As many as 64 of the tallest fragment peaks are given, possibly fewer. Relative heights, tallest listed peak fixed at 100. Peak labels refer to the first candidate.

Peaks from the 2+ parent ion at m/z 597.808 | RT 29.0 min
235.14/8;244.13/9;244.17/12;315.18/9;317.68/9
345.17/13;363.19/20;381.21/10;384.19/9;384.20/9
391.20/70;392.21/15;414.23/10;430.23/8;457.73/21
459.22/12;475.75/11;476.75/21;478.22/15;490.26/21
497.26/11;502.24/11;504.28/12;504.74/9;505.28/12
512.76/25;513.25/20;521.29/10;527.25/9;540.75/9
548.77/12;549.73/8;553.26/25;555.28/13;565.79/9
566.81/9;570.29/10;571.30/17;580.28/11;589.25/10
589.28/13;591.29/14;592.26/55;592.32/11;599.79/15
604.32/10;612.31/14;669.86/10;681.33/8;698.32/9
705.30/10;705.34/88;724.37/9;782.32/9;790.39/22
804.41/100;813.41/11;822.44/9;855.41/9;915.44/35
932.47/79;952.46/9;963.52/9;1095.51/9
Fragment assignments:
ion	m/z
y3	363.19
y4	478.22
y5	592.26
y6	705.34
y7	804.41
y8	932.47
b3	391.20
b4	490.26
y3-H2O	345.17
y8-NH3	915.44
y8-H2O(2+)	457.73
a2	235.14
parent-NH3(2+)	589.28
internal-YQVL	504.28
Match: VYQVLNDESK
How sure: 99%
Runners-up: none close
Calculated mass: 1193.5928 Da | Share of listed intensity explained: 49% | Bond coverage: 6 of 9 | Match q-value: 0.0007 | Observed mass: 1193.601 Da | Order not shown by the fragments: V1-Y2, E8-K10

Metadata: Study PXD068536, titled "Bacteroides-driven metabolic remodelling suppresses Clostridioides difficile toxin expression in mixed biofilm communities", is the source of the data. organism=Phocaeicola dorei CL02T00C15. Recorded for this sample: strain: CL02T00C15; medium: SAB+ broth. Protein cleavage by trypsin. Spectra were acquired on timsTOF Pro.